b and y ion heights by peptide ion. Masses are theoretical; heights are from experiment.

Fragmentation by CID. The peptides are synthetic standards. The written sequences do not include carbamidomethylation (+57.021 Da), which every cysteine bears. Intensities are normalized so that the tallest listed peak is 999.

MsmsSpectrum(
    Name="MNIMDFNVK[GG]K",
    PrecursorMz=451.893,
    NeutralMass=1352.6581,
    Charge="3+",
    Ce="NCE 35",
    peakList=[
    (147.113,40,"y1"),
    (244.663,90,"y3(2+)"),
    (246.091,360,"b2"),
    (301.685,110,"y4(2+)"),
    (359.175,230,"b3"),
    (375.219,430,"y5(2+)"),
    (389.251,609,"y2"),
    (432.732,999,"y6(2+)"),
    (488.319,320,"y3"),
    (490.215,150,"b4"),
    (498.253,749,"y7(2+)"),
    (554.795,789,"y8(2+)"),
    (602.362,230,"y4"),
    (604.284,90,"b9(2+)"),
    (605.242,370,"b5"),
    (611.816,669,"y9(2+)"),
    (749.430,40,"y5"),
    (752.311,70,"b6"),
    (864.457,90,"y6"),
    (866.354,170,"b7"),
    (995.498,40,"y7")
]
)

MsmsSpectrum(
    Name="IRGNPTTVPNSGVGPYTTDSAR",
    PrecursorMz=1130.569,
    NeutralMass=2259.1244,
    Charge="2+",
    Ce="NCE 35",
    peakList=[
    (333.188,240,"y3"),
    (441.257,51,"b4"),
    (448.215,25,"y4"),
    (549.263,25,"y5"),
    (639.357,13,"b6"),
    (650.310,38,"y6"),
    (711.336,13,"y14(2+)"),
    (724.386,25,"b15(2+)"),
    (740.405,101,"b7"),
    (760.871,25,"y15(2+)"),
    (805.918,51,"b16(2+)"),
    (811.394,316,"y16(2+)"),
    (813.374,25,"y7"),
    (839.473,430,"b8"),
    (910.427,114,"y8"),
    (967.448,228,"y9"),
    (995.977,13,"y20(2+)"),
    (1043.514,38,"b21(2+)"),
    (1050.569,89,"b10"),
    (1066.516,152,"y10"),
    (1074.027,89,"y21(2+)"),
    (1123.538,89,"y11"),
    (1194.623,51,"b12"),
    (1210.570,89,"y12"),
    (1293.691,177,"b13"),
    (1324.613,25,"y13"),
    (1350.712,152,"b14"),
    (1421.666,999,"y14"),
    (1520.734,139,"y15"),
    (1610.828,38,"b16"),
    (1621.782,89,"y16"),
    (1711.876,25,"b17"),
    (1812.924,13,"b18"),
    (1819.882,139,"y18"),
    (1927.951,974,"b19"),
    (1990.947,89,"y20")
]
)

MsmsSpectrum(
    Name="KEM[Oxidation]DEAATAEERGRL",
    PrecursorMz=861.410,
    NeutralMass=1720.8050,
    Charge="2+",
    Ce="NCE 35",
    peakList=[
    (501.326,125,"y4"),
    (520.207,250,"b4"),
    (601.810,749,"y11(2+)"),
    (630.368,250,"y5"),
    (732.841,375,"y13(2+)"),
    (795.862,500,"b14(2+)"),
    (797.362,250,"y14(2+)"),
    (830.448,999,"y7"),
    (1073.570,125,"y10"),
    (1202.612,375,"y11")
]
)

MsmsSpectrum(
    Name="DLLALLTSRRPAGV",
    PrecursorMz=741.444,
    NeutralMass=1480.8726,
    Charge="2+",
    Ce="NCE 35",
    peakList=[
    (229.118,50,"b2"),
    (342.202,90,"b3"),
    (343.198,40,"y4"),
    (413.239,130,"b4"),
    (478.785,20,"y9(2+)"),
    (499.299,80,"y5"),
    (526.324,90,"b5"),
    (535.327,20,"y10(2+)"),
    (570.348,140,"b10(2+)"),
    (570.846,70,"y11(2+)"),
    (618.875,20,"b11(2+)"),
    (627.388,80,"y12(2+)"),
    (639.408,50,"b6"),
    (654.393,30,"b12(2+)"),
    (655.400,20,"y6"),
    (682.904,140,"b13(2+)"),
    (683.930,999,"y13(2+)"),
    (827.487,80,"b8"),
    (843.480,20,"y8"),
    (956.564,20,"y9"),
    (983.588,60,"b9"),
    (1069.648,10,"y10"),
    (1139.690,30,"b10"),
    (1140.685,30,"y11"),
    (1236.742,50,"b11")
]
)

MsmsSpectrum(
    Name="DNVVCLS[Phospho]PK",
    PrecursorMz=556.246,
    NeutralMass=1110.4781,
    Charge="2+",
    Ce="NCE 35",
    peakList=[
    (230.077,470,"b2"),
    (244.166,40,"y2"),
    (262.628,20,"y4(2+)"),
    (329.146,450,"b3"),
    (342.643,20,"y5(2+)"),
    (392.177,20,"y6(2+)"),
    (411.164,470,"y3"),
    (428.214,300,"b4"),
    (441.711,220,"y7(2+)"),
    (498.733,250,"y8(2+)"),
    (524.248,330,"y4"),
    (588.245,100,"b5"),
    (684.279,649,"y5"),
    (701.329,160,"b6"),
    (783.347,999,"y6"),
    (868.327,10,"b7"),
    (882.415,230,"y7"),
    (965.380,40,"b8")
]
)

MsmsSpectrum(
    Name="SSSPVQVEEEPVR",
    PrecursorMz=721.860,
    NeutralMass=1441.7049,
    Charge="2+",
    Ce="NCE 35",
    peakList=[
    (359.156,10,"b4"),
    (371.240,180,"y3"),
    (458.225,40,"b5"),
    (493.251,40,"y8(2+)"),
    (500.283,130,"y4"),
    (542.785,10,"y9(2+)"),
    (586.283,50,"b6"),
    (591.312,999,"y10(2+)"),
    (629.325,110,"y5"),
    (678.344,20,"y12(2+)"),
    (685.352,140,"b7"),
    (758.368,460,"y6"),
    (814.394,40,"b8"),
    (857.436,240,"y7"),
    (943.437,50,"b9"),
    (985.495,260,"y8"),
    (1072.479,100,"b10"),
    (1084.563,40,"y9"),
    (1181.616,110,"y10"),
    (1268.600,50,"b12")
]
)

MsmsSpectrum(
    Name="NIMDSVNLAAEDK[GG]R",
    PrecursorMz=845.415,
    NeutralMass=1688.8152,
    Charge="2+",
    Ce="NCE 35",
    peakList=[
    (359.175,60,"b3"),
    (417.257,450,"y2"),
    (474.202,60,"b4"),
    (532.284,180,"y3"),
    (561.234,40,"b5"),
    (608.818,30,"y10(2+)"),
    (660.302,90,"b6"),
    (661.326,310,"y4"),
    (666.331,60,"y11(2+)"),
    (732.363,999,"y5"),
    (758.359,20,"b13(2+)"),
    (774.345,50,"b7"),
    (788.393,220,"y13(2+)"),
    (803.401,699,"y6"),
    (887.429,190,"b8"),
    (916.485,240,"y7"),
    (958.466,100,"b9"),
    (1029.503,70,"b10"),
    (1030.528,599,"y8"),
    (1129.596,110,"y9"),
    (1158.546,60,"b11"),
    (1216.628,180,"y10"),
    (1273.573,130,"b12"),
    (1331.655,150,"y11"),
    (1462.695,110,"y12"),
    (1515.711,30,"b13")
]
)

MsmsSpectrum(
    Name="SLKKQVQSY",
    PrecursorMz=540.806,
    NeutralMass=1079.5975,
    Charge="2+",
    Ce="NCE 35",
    peakList=[
    (182.081,150,"y1"),
    (201.123,120,"b2"),
    (269.113,330,"y2"),
    (329.218,40,"b3"),
    (342.724,20,"b6(2+)"),
    (397.172,120,"y3"),
    (406.753,130,"b7(2+)"),
    (440.748,999,"y7(2+)"),
    (450.269,300,"b8(2+)"),
    (457.313,90,"b4"),
    (496.240,50,"y4"),
    (497.290,90,"y8(2+)"),
    (585.372,150,"b5"),
    (624.299,60,"y5"),
    (684.440,340,"b6"),
    (752.394,390,"y6"),
    (812.499,460,"b7"),
    (880.489,320,"y7"),
    (899.531,40,"b8")
]
)

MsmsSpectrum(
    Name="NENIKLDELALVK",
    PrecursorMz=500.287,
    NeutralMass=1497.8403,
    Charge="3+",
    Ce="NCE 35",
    peakList=[
    (147.113,10,"y1"),
    (244.093,120,"b2"),
    (246.181,30,"y2"),
    (272.197,20,"y5(2+)"),
    (300.161,10,"b5(2+)"),
    (358.136,30,"b3"),
    (359.265,60,"y3"),
    (394.232,10,"y7(2+)"),
    (414.217,60,"b7(2+)"),
    (430.302,120,"y4"),
    (450.774,60,"y8(2+)"),
    (471.220,60,"b4"),
    (478.738,30,"b8(2+)"),
    (514.821,70,"y9(2+)"),
    (535.280,20,"b9(2+)"),
    (543.386,70,"y5"),
    (570.798,20,"b10(2+)"),
    (571.363,100,"y10(2+)"),
    (599.315,20,"b5"),
    (627.340,20,"b11(2+)"),
    (628.385,999,"y11(2+)"),
    (672.429,70,"y6"),
    (676.875,20,"b12(2+)"),
    (692.906,170,"y12(2+)"),
    (712.399,10,"b6"),
    (787.456,50,"y7"),
    (827.426,20,"b7"),
    (900.540,50,"y8")
]
)

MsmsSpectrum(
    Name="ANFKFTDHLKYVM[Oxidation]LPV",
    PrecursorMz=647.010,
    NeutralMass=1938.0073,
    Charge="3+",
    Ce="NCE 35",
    peakList=[
    (215.139,100,"y2"),
    (328.223,20,"y3"),
    (481.230,20,"b8(2+)"),
    (537.772,20,"b9(2+)"),
    (601.819,20,"b10(2+)"),
    (608.319,160,"b5"),
    (732.885,30,"b12(2+)"),
    (806.403,130,"b13(2+)"),
    (824.394,20,"b7"),
    (862.945,999,"b14(2+)"),
    (865.485,20,"y7"),
    (877.471,10,"y14(2+)"),
    (1074.537,10,"b9")
]
)

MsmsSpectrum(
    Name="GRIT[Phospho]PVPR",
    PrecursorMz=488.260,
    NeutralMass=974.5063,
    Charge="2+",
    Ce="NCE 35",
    peakList=[
    (175.119,40,"y1"),
    (214.130,30,"b2"),
    (254.618,20,"b4(2+)"),
    (272.172,450,"y2"),
    (327.214,30,"b3"),
    (371.240,10,"y3"),
    (459.750,10,"y7(2+)"),
    (468.293,999,"y4"),
    (508.228,170,"b4"),
    (649.307,10,"y5"),
    (704.349,270,"b6"),
    (762.391,20,"y6")
]
)

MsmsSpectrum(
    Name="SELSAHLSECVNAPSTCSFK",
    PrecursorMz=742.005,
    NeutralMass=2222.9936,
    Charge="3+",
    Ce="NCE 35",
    peakList=[
    (381.213,20,"y3"),
    (413.692,300,"y7(2+)"),
    (449.210,50,"y8(2+)"),
    (506.232,30,"y9(2+)"),
    (541.244,30,"y4"),
    (555.766,30,"y10(2+)"),
    (557.745,70,"b10(2+)"),
    (607.280,150,"b11(2+)"),
    (625.294,30,"b6"),
    (635.781,30,"y11(2+)"),
    (642.292,10,"y5"),
    (664.301,180,"b12(2+)"),
    (699.820,999,"b13(2+)"),
    (729.324,50,"y6"),
    (800.361,20,"y14(2+)"),
    (825.410,30,"b8"),
    (826.376,949,"y7"),
    (868.890,10,"y15(2+)"),
    (897.413,170,"y8"),
    (904.409,10,"y16(2+)"),
    (922.401,20,"b17(2+)"),
    (947.925,20,"y17(2+)"),
    (954.453,50,"b9"),
    (1004.467,40,"y18(2+)"),
    (1011.456,230,"y9"),
    (1039.451,20,"b19(2+)"),
    (1110.525,10,"y10"),
    (1114.483,40,"b10"),
    (1213.552,50,"b11"),
    (1327.595,10,"b12"),
    (1398.632,70,"b13"),
    (1399.598,50,"y12")
]
)

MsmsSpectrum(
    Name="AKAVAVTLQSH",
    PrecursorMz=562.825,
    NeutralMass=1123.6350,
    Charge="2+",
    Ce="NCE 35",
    peakList=[
    (200.139,160,"b2"),
    (243.109,70,"y2"),
    (271.176,80,"b3"),
    (342.687,50,"y6(2+)"),
    (370.245,310,"b4"),
    (371.167,100,"y3"),
    (427.740,70,"y8(2+)"),
    (441.282,210,"b5"),
    (441.774,100,"b9(2+)"),
    (463.259,60,"y9(2+)"),
    (484.251,200,"y4"),
    (485.290,270,"b10(2+)"),
    (527.306,170,"y10(2+)"),
    (540.350,999,"b6"),
    (585.299,699,"y5"),
    (641.398,110,"b7"),
    (684.367,450,"y6"),
    (754.482,120,"b8"),
    (755.405,729,"y7"),
    (854.473,380,"y8"),
    (882.541,100,"b9"),
    (925.510,869,"y9"),
    (969.573,130,"b10")
]
)